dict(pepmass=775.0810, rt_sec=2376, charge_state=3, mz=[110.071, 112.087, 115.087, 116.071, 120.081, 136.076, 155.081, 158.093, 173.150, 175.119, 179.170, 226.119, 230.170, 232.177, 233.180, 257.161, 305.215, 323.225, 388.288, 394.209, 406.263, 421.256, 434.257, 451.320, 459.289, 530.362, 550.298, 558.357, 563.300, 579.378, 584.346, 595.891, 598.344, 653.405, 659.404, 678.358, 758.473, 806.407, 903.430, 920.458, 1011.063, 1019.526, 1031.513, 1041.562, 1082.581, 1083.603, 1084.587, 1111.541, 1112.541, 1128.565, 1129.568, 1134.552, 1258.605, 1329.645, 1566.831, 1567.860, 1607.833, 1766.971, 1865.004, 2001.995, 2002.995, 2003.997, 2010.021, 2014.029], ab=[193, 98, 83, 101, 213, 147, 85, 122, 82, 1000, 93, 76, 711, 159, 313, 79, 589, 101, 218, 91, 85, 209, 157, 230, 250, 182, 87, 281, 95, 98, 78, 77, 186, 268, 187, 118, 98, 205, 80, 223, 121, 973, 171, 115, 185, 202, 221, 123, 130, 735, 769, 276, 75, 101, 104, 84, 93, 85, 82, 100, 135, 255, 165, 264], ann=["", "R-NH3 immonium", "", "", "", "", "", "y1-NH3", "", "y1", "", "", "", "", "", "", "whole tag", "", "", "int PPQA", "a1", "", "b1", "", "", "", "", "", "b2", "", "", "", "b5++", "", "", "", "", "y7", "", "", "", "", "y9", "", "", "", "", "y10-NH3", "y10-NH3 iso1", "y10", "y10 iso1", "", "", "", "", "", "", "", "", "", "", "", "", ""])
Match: (tmtpro)-EEK(tmtpro)AEPPQAMNALMR, 90%
Modified residues: a TMTpro tag on the N-terminus and a TMTpro tag on K3
Molecular formula: C87[13C]14H169N23[15N]4O30S2
Mass error: -4.7 ppm
Intensity explained: 34%
Bond coverage: 6 of 14
Neutral mass: 2322.221 Da

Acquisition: The origin of the sample is Homo sapiens. Sample details: strain: LNCaP; material: nuclear lysate. Digestion of the proteins employed trypsin. Acquired on Orbitrap Exploris 480 with HCD.